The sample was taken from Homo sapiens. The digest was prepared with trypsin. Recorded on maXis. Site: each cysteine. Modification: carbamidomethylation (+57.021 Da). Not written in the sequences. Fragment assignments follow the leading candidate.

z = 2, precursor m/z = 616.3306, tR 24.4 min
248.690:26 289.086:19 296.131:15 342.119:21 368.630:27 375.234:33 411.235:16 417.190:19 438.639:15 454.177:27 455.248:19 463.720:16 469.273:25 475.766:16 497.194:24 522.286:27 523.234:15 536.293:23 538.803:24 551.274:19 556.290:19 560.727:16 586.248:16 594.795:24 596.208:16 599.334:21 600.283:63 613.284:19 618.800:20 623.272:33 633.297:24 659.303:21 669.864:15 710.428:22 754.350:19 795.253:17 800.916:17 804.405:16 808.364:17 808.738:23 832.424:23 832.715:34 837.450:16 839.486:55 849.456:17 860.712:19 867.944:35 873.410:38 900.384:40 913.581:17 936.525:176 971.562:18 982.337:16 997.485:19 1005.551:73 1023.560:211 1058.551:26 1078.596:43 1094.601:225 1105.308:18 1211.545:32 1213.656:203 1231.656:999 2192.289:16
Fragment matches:
  375.234 y3
  710.428 y6
  839.486 y7
  936.525 y8
  1023.560 y9
  1094.601 y10
  296.131 b3
  411.235 y7-H2O++
  1005.551 y9-H2O
  538.803 y10-H2O++
  1231.656 p
Shortlist: {"HASPEHVVVTR": 0.99}
Formula: C53H86N18O16
Mass error: -0.2 ppm
Share of listed intensity explained: 57%
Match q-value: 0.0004
From protein: Inter-alpha-trypsin inhibitor heavy chain H4 (ITIH4, Q14624)
Location: 795-805
Observed mass: 1230.647 Da
Termini: one end was not made by the enzyme